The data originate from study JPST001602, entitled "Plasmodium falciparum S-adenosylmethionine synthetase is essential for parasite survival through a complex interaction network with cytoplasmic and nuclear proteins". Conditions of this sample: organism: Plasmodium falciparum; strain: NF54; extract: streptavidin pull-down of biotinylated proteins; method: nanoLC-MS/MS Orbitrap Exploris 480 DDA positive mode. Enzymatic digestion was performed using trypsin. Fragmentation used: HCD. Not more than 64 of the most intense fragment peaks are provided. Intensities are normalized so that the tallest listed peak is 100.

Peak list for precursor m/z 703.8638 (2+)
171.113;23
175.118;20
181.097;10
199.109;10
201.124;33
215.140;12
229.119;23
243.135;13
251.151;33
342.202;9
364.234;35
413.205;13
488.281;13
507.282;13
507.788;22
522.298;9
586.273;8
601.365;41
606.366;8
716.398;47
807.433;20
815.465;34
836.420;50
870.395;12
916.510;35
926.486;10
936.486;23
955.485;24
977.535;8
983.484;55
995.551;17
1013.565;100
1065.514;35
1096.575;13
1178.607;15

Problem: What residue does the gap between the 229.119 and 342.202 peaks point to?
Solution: Peak-to-peak difference 113.083; matches leucine or isoleucine (L/I), residue mass 113.084.

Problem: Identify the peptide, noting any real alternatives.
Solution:
  DIIEEGLDFLSR (0.99)

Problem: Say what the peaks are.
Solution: y1+ 175.118; a2+ 201.124; b2+ 229.119; b3+ 342.202; y4+ 522.298; y7+ 807.433; y8+ 936.486; y9+ 1065.514; y10+ 1178.607
Probably co-isolated: IHLLEDDFLPTVDLIAER [z=3] - b2+ 251.151; b3+ 364.234; y4+ 488.281; y5+ 601.365; y7+ 815.465; y8+ 916.510; b8+ 983.484; y9+ 1013.565